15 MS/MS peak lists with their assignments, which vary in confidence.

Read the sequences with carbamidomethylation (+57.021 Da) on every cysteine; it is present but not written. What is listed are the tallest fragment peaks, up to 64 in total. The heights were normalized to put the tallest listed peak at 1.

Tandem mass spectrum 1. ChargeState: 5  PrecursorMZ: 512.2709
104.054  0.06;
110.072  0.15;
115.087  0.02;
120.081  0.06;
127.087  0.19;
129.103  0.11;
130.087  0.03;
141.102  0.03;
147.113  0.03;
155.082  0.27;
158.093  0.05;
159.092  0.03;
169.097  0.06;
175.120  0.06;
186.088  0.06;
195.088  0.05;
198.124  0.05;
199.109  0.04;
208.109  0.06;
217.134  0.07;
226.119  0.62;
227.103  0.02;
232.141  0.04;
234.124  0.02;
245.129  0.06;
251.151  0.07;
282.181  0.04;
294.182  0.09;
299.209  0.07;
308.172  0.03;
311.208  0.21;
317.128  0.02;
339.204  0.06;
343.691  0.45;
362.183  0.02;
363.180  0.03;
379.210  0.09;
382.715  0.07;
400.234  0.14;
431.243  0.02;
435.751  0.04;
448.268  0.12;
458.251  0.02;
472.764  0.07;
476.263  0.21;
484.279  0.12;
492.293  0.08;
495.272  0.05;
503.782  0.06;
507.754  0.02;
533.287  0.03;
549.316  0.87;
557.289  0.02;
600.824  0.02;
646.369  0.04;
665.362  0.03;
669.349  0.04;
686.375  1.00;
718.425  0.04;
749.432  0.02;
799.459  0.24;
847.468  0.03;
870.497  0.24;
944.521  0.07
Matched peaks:
- 147.113: y1 +K
- 718.425: y6
- 847.468: y7 +E
- 944.521: y8 +P
- 472.764: y8^2
- 600.824: y11^2 +ANA
- 557.289: b10^2
- 129.103: y1-18
- 130.087: y1-17
- 104.054: immonium M
- 110.072: immonium H
- 120.081: immonium F
- 159.092: immonium W
Ranking:
1. TSHTTNKVPFIMANAPEGWSLKK, 90%
Modifications: none | Formula: C115H181N31O33S | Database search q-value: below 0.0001 | Taxon: Neurospora crassa

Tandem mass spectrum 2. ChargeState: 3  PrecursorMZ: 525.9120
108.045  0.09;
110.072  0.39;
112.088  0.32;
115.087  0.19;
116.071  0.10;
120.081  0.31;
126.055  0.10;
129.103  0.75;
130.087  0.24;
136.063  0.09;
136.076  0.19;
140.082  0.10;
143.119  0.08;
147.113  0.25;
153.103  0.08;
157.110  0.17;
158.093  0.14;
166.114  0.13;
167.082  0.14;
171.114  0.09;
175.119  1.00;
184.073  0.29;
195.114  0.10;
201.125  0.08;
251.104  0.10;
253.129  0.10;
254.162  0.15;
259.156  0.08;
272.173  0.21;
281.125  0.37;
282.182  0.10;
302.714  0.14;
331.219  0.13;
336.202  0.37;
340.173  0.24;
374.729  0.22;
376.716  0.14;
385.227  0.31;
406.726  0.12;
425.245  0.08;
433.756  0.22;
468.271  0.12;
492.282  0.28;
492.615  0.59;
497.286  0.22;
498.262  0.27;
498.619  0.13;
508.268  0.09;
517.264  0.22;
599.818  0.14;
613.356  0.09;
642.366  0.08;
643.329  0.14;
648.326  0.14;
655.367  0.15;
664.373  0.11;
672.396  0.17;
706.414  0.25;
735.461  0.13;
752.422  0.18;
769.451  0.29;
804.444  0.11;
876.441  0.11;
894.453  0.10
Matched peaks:
- 175.119: y1 +R
- 331.219: y2 +R
- 166.114: y2^2
- 157.110: y1-18
- 158.093: y1-17
- 112.088: immonium R-17
Ranking:
1. KS(+79.97)SM(+15.99)AESLLSDRR, 25%
2. KSS(+79.97)M(+15.99)AESLLSDRR, 15%
3. KSSM(+15.99)AESLLS(+79.97)DRR, 10%
4. KSSM(+15.99)AES(+79.97)LLSDRR, 5%
Localization is not certain.

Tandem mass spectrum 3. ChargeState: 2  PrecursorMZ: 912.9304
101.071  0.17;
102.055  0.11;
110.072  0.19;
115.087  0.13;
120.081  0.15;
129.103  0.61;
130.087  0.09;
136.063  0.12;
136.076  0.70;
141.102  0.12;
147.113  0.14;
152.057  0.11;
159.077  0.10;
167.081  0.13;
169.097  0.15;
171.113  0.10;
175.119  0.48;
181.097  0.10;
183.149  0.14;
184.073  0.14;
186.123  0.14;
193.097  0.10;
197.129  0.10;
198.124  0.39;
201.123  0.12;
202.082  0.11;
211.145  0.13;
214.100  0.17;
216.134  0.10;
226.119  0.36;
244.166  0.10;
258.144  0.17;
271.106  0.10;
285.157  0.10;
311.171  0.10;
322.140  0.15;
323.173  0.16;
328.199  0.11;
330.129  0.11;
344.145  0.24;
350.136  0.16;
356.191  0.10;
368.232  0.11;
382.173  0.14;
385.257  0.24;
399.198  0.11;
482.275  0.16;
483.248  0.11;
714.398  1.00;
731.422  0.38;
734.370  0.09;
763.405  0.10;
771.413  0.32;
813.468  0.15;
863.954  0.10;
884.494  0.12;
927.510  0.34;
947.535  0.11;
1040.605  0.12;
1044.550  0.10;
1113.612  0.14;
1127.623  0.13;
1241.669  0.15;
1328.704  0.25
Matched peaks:
- 175.119: y1 +R
- 385.257: y3 +PI
- 714.398: y6 +PMT
- 813.468: y7 +V
- 927.510: y8 +N
- 1040.605: y9 +I
- 1127.623: y10 +S
- 1241.669: y11 +N
- 1328.704: y12 +S
- 202.082: b2 +SN
- 368.232: y3-17
- 763.405: y14-98^2
- 184.073: b2-18
- 271.106: b3-98
- 399.198: b4-98
- 863.954: precursor-98^2
- 311.171: int(NVP)
Ranking:
1. SNS(+79.97)KSNSINVPMTPIR, 80%
2. S(+79.97)NSKSNSINVPMTPIR, 10%
Localization is not certain.
Taxon: Neurospora crassa

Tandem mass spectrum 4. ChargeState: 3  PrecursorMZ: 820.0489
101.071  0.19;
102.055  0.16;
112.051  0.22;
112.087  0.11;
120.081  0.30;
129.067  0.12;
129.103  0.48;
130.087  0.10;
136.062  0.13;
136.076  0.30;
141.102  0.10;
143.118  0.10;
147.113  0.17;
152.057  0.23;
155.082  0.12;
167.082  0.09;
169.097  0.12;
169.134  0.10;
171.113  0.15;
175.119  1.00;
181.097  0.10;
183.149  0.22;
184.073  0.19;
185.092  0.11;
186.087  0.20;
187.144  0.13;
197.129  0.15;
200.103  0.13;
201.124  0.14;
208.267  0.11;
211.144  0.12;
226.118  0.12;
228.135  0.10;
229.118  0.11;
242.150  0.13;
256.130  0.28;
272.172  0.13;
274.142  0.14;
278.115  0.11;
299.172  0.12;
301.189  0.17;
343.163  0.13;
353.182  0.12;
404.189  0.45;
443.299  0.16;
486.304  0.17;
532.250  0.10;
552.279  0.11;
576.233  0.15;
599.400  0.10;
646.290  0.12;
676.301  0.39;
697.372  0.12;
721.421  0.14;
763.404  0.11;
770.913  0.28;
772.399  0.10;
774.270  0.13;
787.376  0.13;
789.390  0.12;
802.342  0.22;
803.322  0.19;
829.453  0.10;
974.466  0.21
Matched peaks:
- 175.119: y1 +R
- 774.270: y8
- 697.372: b6
- 974.466: b9 +YGG
- 532.250: y6-98
- 676.301: y8-98
- 789.390: y9-98
- 353.182: b3-17
- 552.279: b5-17
- 101.071: a1
- 787.376: precursor-98^3
- 228.135: int(GGL)
- 242.150: int(ALG)
- 278.115: int(YGG)
- 299.172: int(LGQ)
- 343.163: int(GGLD)
- 112.087: immonium R-17
- 136.076: immonium Y
Ranking:
1. QQLQAQYGGLDALGQLGSGGS(+79.97)SSR, 45%
2. QQLQAQYGGLDALGQLGSGGSSS(+79.97)R, 25%
3. QQLQAQYGGLDALGQLGSGGSS(+79.97)SR, 15%
Localization is not certain.
Taxon: Neurospora crassa

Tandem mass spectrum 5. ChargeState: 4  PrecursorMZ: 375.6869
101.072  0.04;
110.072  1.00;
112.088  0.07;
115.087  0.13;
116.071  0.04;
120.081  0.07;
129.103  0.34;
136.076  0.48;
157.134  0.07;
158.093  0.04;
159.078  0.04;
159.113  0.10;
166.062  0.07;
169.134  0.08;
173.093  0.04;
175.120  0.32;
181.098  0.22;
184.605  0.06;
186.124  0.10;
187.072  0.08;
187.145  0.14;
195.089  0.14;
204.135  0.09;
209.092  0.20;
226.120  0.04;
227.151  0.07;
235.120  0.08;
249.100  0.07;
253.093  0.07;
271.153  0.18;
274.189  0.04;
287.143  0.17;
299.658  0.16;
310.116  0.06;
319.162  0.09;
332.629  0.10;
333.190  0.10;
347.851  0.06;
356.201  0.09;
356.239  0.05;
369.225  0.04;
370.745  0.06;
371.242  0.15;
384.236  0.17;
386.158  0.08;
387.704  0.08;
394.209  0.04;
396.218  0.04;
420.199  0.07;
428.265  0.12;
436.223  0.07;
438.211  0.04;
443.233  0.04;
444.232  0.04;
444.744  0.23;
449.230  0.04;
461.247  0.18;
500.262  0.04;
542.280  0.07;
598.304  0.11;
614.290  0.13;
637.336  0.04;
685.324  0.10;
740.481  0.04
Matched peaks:
- 204.135: y2 +GK
- 319.162: y3 +D
- 614.290: y6 +TGH
- 685.324: y7 +A
- 195.089: b2 +HG
- 438.211: b4 +KD
- 129.103: y1-18
- 186.124: y2-18
- 420.199: b4-18
- 310.116: int(GHD)
- 110.072: immonium H
- 136.076: immonium Y
Ranking:
1. HGKDYTLATGHDGK, 90%
Modifications: none | Formula: C64H98N20O22 | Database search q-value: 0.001 | Taxon: Neurospora crassa

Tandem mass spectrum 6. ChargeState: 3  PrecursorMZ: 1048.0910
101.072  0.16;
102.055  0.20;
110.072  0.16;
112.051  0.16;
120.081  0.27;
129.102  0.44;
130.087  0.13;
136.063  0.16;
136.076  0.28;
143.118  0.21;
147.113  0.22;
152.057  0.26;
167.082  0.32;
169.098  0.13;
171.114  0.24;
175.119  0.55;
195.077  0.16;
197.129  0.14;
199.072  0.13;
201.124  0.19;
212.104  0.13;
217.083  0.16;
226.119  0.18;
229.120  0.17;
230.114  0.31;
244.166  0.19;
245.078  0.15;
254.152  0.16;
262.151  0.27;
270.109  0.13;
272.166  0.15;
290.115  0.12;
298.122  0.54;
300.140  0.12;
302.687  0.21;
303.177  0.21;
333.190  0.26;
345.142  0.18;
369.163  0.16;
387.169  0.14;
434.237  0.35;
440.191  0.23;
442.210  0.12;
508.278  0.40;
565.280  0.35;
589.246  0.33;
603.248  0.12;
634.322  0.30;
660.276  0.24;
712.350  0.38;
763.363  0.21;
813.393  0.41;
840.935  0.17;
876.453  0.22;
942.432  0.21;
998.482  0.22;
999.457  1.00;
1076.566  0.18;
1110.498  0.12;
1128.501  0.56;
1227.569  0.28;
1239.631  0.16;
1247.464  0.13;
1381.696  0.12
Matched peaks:
- 175.119: y1 +R
- 262.151: y2 +S
- 333.190: y3 +A
- 434.237: y4 +T
- 565.280: y5 +M
- 712.350: y6 +F
- 813.393: y7 +T
- 942.432: y8 +E
- 999.457: y9 +G
- 1128.501: y10 +E
- 1227.569: y11 +V
- 171.114: b2 +GL
- 1247.464: b11
- 1110.498: y10-18
- 254.152: b3-18
- 143.118: a2
- 244.166: a3
- 345.142: int(TQD)
- 101.072: immonium Q
- 102.055: immonium E
- 120.081: immonium F
Ranking:
1. GLTQDEEDEDDITSAS(+79.97)EVEGETFMTASR, 40%
2. GLTQDEEDEDDITS(+79.97)ASEVEGETFMTASR, 35%
3. GLTQDEEDEDDIT(+79.97)SASEVEGETFMTASR, 15%
Localization is not certain.
Taxon: Neurospora crassa

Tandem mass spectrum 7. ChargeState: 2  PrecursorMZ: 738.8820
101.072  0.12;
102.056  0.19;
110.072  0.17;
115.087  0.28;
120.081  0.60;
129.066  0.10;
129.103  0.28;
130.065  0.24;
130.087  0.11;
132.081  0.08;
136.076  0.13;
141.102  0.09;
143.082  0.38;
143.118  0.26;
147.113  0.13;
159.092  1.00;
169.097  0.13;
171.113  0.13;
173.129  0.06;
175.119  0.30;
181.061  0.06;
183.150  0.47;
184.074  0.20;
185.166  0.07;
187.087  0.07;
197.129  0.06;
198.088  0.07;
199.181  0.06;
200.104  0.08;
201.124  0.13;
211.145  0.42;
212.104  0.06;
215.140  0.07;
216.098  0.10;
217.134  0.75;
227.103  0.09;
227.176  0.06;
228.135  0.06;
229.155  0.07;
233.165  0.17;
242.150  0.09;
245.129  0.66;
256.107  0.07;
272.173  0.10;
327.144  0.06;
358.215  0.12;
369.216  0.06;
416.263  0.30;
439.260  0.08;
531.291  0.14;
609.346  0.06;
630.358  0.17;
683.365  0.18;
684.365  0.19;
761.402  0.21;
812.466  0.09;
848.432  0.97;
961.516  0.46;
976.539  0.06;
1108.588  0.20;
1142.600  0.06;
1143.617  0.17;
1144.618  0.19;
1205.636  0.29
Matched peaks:
- 175.119: y1 +R
- 416.263: y3 +QI
- 531.291: y4 +D
- 630.358: y5 +V
- 761.402: y6 +M
- 848.432: y7 +S
- 961.516: y8 +I
- 1108.588: y9 +F
- 1205.636: y10 +P
- 143.082: b2 +AA
- 115.087: a2
- 358.215: int(PFI)
- 101.072: immonium Q
- 102.056: immonium E
- 120.081: immonium F
Ranking:
1. AAEPFISMVDQIR, 99%
Modifications: none | Formula: C65H105N17O20S | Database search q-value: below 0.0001 | Taxon: Neurospora crassa

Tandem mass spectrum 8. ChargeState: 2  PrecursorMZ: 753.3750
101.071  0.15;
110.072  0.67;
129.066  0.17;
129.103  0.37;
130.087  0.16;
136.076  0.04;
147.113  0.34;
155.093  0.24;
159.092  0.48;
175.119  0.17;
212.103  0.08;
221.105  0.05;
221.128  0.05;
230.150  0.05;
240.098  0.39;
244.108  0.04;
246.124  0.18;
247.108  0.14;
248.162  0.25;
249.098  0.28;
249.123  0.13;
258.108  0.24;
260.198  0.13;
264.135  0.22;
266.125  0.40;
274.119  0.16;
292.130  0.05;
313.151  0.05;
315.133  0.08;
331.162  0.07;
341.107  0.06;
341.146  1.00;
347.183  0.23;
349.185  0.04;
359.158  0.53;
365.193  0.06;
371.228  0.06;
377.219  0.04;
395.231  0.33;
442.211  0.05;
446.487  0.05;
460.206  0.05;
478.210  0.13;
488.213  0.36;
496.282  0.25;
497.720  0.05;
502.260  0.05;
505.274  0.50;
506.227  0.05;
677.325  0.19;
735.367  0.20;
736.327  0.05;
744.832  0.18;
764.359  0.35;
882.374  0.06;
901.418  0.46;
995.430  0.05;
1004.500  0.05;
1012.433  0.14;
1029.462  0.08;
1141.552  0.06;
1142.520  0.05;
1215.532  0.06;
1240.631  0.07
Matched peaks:
- 147.113: y1 +K
- 260.198: y2 +L
- 1004.500: y8
- 1141.552: y9 +H
- 1240.631: y10 +V
- 266.125: b2 +HQ
- 365.193: b3 +V
- 502.260: b4 +H
- 129.103: y1-18
- 130.087: y1-17
- 371.228: y3-18
- 249.098: b2-17
- 347.183: b3-18
- 101.071: immonium Q
- 110.072: immonium H
- 159.092: immonium W
Ranking:
1. HQVHDKEGWELK, 90%
Modifications: none | Formula: C67H100N20O20 | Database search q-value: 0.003 | Taxon: Neurospora crassa

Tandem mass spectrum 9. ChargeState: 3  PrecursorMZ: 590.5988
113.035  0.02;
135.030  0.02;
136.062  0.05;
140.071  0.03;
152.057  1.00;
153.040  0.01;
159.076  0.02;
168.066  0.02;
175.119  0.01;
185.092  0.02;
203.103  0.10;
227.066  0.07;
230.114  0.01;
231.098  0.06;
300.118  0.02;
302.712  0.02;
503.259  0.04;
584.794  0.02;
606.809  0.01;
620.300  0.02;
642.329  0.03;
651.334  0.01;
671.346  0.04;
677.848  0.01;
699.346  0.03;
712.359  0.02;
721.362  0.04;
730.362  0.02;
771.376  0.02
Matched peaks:
- 175.119: y1 +R
- 503.259: y5
- 671.346: y7 +PA
- 231.098: b2 +TE
- 606.809: y13-98^2
- 642.329: y14-98^2
- 677.848: y15-98^2
- 721.362: y16-98^2
- 300.118: b3-18
- 203.103: a2
- 230.114: int(SAA)
Ranking:
1. TESAAASGRTS(+79.97)PAPSSGR, 70%
2. TESAAAS(+79.97)GRTSPAPSSGR, 10%
3. TESAAASGRT(+79.97)SPAPSSGR, 10%
Localization is not certain.
Taxon: Neurospora crassa

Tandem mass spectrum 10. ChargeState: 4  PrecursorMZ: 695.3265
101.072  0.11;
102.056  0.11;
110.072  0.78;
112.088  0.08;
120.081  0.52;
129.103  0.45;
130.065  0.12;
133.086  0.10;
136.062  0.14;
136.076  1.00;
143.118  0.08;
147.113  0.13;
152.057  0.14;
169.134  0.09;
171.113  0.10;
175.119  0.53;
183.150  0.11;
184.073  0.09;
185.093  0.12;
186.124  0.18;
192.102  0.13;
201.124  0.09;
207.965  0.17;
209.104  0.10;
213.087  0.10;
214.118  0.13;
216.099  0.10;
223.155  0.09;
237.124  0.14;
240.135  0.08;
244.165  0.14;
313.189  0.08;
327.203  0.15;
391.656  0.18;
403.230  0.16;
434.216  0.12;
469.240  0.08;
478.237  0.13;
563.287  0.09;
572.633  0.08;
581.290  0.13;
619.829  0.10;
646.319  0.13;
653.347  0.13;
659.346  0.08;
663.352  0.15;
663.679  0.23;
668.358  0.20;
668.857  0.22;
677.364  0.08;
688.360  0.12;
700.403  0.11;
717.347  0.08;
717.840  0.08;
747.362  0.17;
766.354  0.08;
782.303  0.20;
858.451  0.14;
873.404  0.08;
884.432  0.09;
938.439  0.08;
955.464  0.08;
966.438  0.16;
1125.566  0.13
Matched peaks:
- 175.119: y1 +R
- 403.230: y3 +VE
- 646.319: y5 +QD
- 747.362: y6 +T
- 884.432: y7 +H
- 955.464: y8 +A
- 478.237: y8^2
- 1125.566: y10 +GL
- 563.287: y10^2
- 619.829: y11^2 +I
- 688.360: y12^2 +H
- 858.451: y16^2
- 572.633: y16^3
- 938.439: y8-17
- 101.072: immonium Q
- 102.056: immonium E
- 110.072: immonium H
- 112.088: immonium R-17
Ranking:
1. (+42.01)-S(+79.97)SAHEKETAPTAAHIGLAHTQDVER, 35%
2. (+42.01)-SSAHEKET(+79.97)APTAAHIGLAHTQDVER, 25%
3. (+42.01)-SS(+79.97)AHEKETAPTAAHIGLAHTQDVER, 25%
Localization is not certain.
Taxon: Neurospora crassa

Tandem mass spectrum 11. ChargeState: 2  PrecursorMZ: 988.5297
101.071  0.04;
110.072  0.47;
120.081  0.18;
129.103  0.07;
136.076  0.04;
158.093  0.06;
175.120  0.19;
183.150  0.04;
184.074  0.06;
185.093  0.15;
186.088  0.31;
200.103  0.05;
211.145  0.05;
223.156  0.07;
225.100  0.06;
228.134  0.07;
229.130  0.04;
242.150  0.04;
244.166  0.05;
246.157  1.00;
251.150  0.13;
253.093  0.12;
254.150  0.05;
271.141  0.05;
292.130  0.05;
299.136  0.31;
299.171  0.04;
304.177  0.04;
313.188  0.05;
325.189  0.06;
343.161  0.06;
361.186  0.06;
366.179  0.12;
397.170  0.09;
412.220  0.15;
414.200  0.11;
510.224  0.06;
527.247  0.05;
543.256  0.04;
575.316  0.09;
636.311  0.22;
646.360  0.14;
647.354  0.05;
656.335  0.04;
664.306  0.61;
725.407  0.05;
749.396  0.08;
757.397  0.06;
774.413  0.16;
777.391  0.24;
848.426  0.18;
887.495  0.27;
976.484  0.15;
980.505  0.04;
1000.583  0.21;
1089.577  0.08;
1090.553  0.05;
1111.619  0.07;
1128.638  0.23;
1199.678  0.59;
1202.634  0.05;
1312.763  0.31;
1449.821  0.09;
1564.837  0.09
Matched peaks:
- 175.120: y1 +R
- 246.157: y2 +A
- 361.186: y3 +D
- 575.316: y5 +TL
- 646.360: y6 +A
- 774.413: y7 +Q
- 887.495: y8 +L
- 1000.583: y9 +L
- 1128.638: y10 +Q
- 1199.678: y11 +A
- 1312.763: y12 +L
- 1449.821: y13 +H
- 725.407: y13^2
- 1564.837: y14 +D
- 185.093: b2 +(+42.01)-AA
- 299.136: b3 +N
- 412.220: b4 +L
- 527.247: b5 +D
- 664.306: b6 +H
- 777.391: b7 +L
- 848.426: b8 +A
- 976.484: b9 +Q
- 1089.577: b10 +L
- 158.093: y1-17
- 229.130: y2-17
- 1111.619: y10-17
- 510.224: b5-17
- 271.141: a3
- 636.311: a6
- 749.396: a7
- 186.088: int(AN)
- 200.103: int(AQ)
- 223.156: int(HL-28)
- 225.100: int(DH-28)
- 228.134: int(NL)
- 242.150: int(QL)
- 251.150: int(HL)
- 253.093: int(DH)
- 299.171: int(ANL)
- 313.188: int(LAQ)
- 343.161: int(NLD)
- 366.179: int(LDH)
- 414.200: int(ANLD)
- 101.071: immonium Q
- 110.072: immonium H
Ranking:
1. (+42.01)-AANLDHLAQLLQATLDAR, 99%
Modifications: acetylation on the N-terminus | Formula: C85H142N26O28 | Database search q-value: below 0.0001 | Taxon: Neurospora crassa

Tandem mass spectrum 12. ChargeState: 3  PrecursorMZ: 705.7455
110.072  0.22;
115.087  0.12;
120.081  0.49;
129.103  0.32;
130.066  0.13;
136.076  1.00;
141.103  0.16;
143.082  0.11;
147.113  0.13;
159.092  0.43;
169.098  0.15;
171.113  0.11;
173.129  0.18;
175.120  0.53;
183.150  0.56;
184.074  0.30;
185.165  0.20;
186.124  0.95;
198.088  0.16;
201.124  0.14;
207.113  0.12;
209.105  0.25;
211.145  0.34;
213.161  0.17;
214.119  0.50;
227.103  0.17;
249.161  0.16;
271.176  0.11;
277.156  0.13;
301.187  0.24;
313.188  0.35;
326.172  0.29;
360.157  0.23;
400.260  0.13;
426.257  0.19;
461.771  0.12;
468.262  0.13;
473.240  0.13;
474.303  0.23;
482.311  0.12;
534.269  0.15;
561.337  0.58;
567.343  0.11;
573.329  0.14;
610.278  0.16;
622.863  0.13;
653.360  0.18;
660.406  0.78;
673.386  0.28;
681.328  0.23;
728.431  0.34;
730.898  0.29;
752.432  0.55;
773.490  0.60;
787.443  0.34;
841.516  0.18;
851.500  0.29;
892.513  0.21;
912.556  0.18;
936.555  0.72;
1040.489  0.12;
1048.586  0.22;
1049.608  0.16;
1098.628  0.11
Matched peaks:
- 175.120: y1 +R
- 474.303: y4 +SVL
- 561.337: y5 +S
- 660.406: y6 +V
- 773.490: y7 +L
- 936.555: y8 +Y
- 143.082: b2 +AA
- 653.360: b7
- 752.432: b8 +V
- 851.500: b9 +V
- 426.257: b9^2
- 461.771: b10^2 +A
- 271.176: y2-17
- 1048.586: b12-18
- 115.087: a2
- 136.076: immonium Y
Ranking:
1. AAGDKPIVVAGSLYLVSSVLR, 99%
Modifications: none | Formula: C96H163N25O28 | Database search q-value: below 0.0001 | Taxon: Neurospora crassa

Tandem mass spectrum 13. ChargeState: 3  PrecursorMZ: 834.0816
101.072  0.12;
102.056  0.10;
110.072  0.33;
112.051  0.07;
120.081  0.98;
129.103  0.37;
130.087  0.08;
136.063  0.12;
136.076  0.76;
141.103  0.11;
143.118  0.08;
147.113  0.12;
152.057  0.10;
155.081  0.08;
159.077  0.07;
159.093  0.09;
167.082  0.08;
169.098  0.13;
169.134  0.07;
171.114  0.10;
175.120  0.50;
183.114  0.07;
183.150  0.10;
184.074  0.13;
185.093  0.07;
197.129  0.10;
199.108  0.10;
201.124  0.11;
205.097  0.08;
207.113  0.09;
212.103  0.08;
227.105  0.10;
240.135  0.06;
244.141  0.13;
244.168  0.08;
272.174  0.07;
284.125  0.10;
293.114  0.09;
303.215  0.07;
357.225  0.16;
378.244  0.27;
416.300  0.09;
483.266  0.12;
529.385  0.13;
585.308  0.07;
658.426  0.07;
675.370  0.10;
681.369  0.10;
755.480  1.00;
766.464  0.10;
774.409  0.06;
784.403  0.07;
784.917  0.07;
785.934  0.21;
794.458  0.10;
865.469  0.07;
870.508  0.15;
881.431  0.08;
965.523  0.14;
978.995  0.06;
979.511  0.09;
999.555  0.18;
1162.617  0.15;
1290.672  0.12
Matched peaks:
- 175.120: y1 +R
- 303.215: y2 +K
- 416.300: y3 +I
- 529.385: y4 +I
- 658.426: y5 +E
- 755.480: y6 +P
- 378.244: y6^2
- 870.508: y7 +D
- 999.555: y8 +E
- 1162.617: y9 +Y
- 1290.672: y11 +GA
- 244.141: b2 +SR
- 357.225: b3 +L
- 681.369: b7-98
- 794.458: b8-98
- 965.523: b10-98
- 483.266: b10-98^2
- 585.308: b12-98^2
- 143.118: int(GI-28)
- 159.077: int(TG)
- 171.114: int(GI)
- 199.108: int(PE-28)
- 205.097: int(GF)
- 227.105: int(PE)
- 293.114: int(YE)
- 102.056: immonium E
- 120.081: immonium F
- 136.076: immonium Y
Ranking:
1. SRLPS(+79.97)TGINGFGAYEDPEIIKR, 55%
2. SRLPST(+79.97)GINGFGAYEDPEIIKR, 40%
Localization is not certain.
Taxon: Neurospora crassa

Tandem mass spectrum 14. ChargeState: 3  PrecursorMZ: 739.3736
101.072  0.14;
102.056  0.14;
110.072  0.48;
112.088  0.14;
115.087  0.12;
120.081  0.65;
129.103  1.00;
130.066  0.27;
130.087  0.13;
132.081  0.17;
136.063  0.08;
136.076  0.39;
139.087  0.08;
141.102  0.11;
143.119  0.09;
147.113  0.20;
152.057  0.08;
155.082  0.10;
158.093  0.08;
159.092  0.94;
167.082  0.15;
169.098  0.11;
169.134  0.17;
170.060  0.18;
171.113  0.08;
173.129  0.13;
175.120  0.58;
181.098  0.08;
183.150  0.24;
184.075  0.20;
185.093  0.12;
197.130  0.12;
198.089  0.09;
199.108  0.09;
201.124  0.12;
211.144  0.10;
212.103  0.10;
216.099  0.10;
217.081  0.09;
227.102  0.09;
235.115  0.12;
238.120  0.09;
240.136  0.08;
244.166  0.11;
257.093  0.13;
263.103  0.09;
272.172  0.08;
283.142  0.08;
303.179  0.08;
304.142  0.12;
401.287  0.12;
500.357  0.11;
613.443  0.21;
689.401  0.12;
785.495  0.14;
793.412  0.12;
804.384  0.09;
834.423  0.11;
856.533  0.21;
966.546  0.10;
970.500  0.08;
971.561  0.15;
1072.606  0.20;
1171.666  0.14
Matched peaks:
- 175.120: y1 +R
- 401.287: y3 +IL
- 500.357: y4 +V
- 613.443: y5 +L
- 785.495: y7 +GD
- 856.533: y8 +A
- 971.561: y9 +D
- 1072.606: y10 +T
- 1171.666: y11 +V
- 158.093: y1-17
- 966.546: y18-98^2
- 102.056: immonium E
- 110.072: immonium H
- 112.088: immonium R-17
- 159.092: immonium W
Ranking:
1. WSEIS(+79.97)PHKVTDAGDLVILR, 95%
Modifications: phosphorylation on S5 | Formula: C96H155N26O32P | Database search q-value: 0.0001 | Taxon: Neurospora crassa

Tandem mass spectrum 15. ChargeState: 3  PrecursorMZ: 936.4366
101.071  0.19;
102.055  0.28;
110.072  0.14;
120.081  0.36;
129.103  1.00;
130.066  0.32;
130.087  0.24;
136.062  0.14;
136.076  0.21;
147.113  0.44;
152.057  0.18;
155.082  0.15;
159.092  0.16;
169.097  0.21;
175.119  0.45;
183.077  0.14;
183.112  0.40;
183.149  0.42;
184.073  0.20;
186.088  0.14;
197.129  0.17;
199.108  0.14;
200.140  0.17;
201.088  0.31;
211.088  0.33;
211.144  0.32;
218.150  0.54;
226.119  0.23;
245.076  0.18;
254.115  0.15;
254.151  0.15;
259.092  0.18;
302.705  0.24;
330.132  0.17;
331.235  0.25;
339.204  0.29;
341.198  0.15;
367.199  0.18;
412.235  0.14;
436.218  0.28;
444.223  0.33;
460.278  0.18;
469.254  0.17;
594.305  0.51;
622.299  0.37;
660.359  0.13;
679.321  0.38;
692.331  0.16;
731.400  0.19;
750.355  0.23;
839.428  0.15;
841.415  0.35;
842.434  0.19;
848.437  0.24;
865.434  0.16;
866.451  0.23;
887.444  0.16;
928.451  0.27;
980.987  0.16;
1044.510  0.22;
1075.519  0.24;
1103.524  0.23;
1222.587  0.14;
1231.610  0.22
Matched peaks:
- 147.113: y1 +K
- 218.150: y2 +A
- 331.235: y3 +I
- 460.278: y4 +E
- 660.359: y6 +AE
- 731.400: y7 +A
- 1103.524: y10 +DEQ
- 1231.610: y11 +K
- 865.434: y16^2
- 1044.510: y20^2
- 183.077: b2 +(-17.03)-QA
- 254.115: b3 +A
- 367.199: b4 +L
- 129.103: y1-18
- 130.087: y1-17
- 200.140: y2-18
- 842.434: y8-17
- 436.218: b5-98
- 622.299: b6-98
- 679.321: b7-98
- 750.355: b8-98
- 155.082: a2
- 226.119: a3
- 339.204: a4
- 330.132: int(AEE)
- 101.071: immonium Q
- 102.055: immonium E
- 159.092: immonium W
Ranking:
1. (-17.03)-QAALS(+79.97)WGATEGQAELKDEQAAEEIAK, 90%
Modifications: cyclisation to pyroglutamate on the N-terminus and phosphorylation on S5 | Formula: C117H184N31O47P | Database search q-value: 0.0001 | Taxon: Neurospora crassa

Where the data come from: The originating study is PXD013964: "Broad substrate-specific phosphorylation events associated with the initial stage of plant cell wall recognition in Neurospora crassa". Taxon: Neurospora crassa. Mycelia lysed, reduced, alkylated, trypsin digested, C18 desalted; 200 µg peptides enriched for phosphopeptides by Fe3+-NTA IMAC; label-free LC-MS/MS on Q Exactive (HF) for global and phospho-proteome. Digest: trypsin.